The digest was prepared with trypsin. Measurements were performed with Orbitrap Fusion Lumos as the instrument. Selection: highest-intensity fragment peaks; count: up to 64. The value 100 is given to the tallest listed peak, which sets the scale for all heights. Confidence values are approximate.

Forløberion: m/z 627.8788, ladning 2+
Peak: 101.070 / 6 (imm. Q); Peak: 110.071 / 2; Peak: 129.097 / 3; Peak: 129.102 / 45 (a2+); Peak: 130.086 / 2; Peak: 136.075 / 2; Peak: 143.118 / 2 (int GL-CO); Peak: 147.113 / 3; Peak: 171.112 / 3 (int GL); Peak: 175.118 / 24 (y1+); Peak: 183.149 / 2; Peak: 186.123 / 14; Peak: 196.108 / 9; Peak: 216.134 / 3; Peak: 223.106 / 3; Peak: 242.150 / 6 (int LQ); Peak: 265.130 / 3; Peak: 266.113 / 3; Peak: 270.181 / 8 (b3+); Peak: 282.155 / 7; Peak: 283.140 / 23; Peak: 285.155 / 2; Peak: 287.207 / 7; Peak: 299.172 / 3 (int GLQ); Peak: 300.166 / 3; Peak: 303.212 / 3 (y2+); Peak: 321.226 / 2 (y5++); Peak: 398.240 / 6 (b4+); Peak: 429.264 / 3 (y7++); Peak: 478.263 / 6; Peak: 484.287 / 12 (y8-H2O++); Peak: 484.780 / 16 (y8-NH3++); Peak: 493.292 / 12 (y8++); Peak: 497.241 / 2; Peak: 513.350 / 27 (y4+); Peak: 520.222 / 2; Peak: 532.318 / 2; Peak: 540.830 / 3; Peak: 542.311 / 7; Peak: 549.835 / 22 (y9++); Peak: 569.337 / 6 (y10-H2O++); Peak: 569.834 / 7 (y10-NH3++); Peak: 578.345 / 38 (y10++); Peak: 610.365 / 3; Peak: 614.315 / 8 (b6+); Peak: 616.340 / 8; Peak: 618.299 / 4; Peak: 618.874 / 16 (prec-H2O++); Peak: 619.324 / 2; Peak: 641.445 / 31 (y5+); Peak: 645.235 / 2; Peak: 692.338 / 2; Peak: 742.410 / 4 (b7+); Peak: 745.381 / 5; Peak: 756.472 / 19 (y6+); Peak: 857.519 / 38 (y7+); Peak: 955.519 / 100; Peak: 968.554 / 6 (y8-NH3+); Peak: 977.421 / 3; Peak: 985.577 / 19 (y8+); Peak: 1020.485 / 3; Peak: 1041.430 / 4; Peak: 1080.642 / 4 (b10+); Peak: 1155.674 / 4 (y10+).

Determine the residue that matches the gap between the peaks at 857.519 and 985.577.
Delta = 128.058; match: glutamine (Q) (residue mass 128.059).

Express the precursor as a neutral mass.
Computed: 1253.743 Da. Method: (m/z − 1.00728) × 2.

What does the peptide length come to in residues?
The peptide is 11 residues long.

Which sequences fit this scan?
VGLQTDKPLKR
Certainty: 0.99

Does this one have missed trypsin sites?
The number of missed sites is 1: after K10.

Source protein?
Formate acetyltransferase (pflB, A0A2G8I7X0), residues 94 to 104; number of other genes with the same peptide: 2.

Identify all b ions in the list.
b3, b4, b6, b7 and b10.